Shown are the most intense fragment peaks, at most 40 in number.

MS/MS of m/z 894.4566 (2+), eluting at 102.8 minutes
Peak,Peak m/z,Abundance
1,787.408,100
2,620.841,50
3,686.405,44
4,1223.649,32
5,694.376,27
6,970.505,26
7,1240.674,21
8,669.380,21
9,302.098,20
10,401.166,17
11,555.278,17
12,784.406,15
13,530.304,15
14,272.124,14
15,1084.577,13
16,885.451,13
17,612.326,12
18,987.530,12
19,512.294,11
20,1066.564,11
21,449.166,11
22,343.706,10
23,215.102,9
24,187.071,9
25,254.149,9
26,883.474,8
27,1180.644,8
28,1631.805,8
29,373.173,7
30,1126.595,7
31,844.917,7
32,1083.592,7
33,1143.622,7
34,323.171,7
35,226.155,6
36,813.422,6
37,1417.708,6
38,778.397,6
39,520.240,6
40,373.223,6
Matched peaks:
187.071	internal GE
215.102	b2
254.149	internal PGV
272.124	b3
302.098	internal DGE
373.173	a4
401.166	b4
449.166	internal DGEF
555.278	internal PGVSVD
612.326	y13-NH3^2
620.841	y13^2
669.380	y7-NH3
686.405	y7
694.376	y14^2
778.397	y16-H2O^2
784.406	y8-NH3
787.408	y16^2
844.917	y17^2
883.474	y9-NH3
885.451	p-H2O^2
970.505	y10-NH3
987.530	y10
1126.595	y12-NH3
1143.622	y12
1223.649	y13-NH3
1240.674	y13
Peptide: VDGEFPGVSVDAGGGLRR
Confidence: 0.90
Modified residues: none
Elemental formula: C76H122N24O26
Mass error: +1.4 ppm
Explained intensity: 81%
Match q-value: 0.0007
Protein: Bacteriochlorophyll a protein (fmoA, Q46393)
Species: Chlorobaculum tepidum
Precursor neutral mass: 1786.899 Da
Residues whose order the peaks leave open: G7-V8, S9-D11, A12-R18

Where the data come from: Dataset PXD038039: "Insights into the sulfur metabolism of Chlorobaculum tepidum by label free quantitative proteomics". Organism(s): Chlorobaculum tepidum TLS. The sample: material: whole cell lysate; time: 20 hours post incubation. Digestion: trypsin. The technique used to fragment the peptides was HCD.